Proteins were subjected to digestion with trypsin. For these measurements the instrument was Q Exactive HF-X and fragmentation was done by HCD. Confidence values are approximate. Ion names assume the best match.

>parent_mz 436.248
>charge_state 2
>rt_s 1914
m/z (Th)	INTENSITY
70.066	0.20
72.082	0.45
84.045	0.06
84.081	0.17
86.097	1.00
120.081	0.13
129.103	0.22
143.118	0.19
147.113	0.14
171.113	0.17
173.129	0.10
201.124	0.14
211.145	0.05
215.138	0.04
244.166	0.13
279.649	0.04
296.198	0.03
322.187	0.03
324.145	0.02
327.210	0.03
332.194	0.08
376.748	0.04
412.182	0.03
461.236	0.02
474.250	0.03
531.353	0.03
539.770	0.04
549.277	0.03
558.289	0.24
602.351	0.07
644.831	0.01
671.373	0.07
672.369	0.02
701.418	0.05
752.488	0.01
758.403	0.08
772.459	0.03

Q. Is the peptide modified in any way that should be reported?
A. No, none.

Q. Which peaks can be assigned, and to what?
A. 147.11 y(1) +K | 332.19 y(3) +GQ | 461.24 y(4) +E | 558.29 y(5) +P | 279.65 y(5)++ | 671.37 y(6) +L | 758.40 y(7) +S | 201.12 b(2) +IS | 129.10 y(1)-H2O | 296.20 b(3)-H2O | 173.13 a(2) | 211.15 internal-LP | 412.18 internal-PEGQ | 70.07 immonium P | 84.05 immonium E-H2O | 84.08 immonium K-NH3 | 86.10 immonium L/I

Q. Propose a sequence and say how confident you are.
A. ISLPEGQK
Conf.: very strong
Other contenders: n/a

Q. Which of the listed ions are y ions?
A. y1, y3, y4, y5, y6 and y7.

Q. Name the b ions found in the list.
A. b2.

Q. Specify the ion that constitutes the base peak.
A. m/z 86.097 = immonium L/I; the immonium ion of leucine or isoleucine.